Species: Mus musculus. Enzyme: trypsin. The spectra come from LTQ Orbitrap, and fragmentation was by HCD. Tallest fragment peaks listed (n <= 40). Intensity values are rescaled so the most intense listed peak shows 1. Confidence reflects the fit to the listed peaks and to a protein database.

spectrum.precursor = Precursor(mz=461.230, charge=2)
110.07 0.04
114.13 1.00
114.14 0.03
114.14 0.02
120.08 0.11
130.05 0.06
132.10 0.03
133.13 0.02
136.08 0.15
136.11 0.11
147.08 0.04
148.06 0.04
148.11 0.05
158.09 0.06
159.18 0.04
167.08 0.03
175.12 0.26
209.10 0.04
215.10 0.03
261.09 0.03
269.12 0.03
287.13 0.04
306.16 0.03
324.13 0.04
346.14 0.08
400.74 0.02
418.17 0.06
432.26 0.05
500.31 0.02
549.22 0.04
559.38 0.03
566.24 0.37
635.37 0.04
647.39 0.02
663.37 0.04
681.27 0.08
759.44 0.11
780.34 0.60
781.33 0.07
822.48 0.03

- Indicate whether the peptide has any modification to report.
  Yes. Modification list: dimethylation on the N-terminus.

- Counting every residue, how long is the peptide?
  The peptide is 7 residues long.

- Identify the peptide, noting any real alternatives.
  [+28.0313]-LVDMMER - 90%

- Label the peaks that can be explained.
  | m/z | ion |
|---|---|
| 175.12 | y1 +R |
| 566.24 | y4 +MME |
| 681.27 | y5 +D |
| 780.34 | y6 +V |
| 158.09 | y1-NH3 |
| 287.13 | y2-NH3 |
| 418.17 | y3-NH3 |
| 549.22 | y4-NH3 |
| 114.13 | a1 |
| 215.10 | internal VD |
| 261.09 | internal ME |
| 346.14 | internal VDM |

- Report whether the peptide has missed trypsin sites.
  Missed cleavages: none.

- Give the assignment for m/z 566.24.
  The signal at m/z 566.24 is annotated y4: the last 4 residues (MMER), charge 1+.

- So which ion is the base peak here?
  That peak, m/z 114.13, is a1: the first residue (L), charge 1+, minus CO.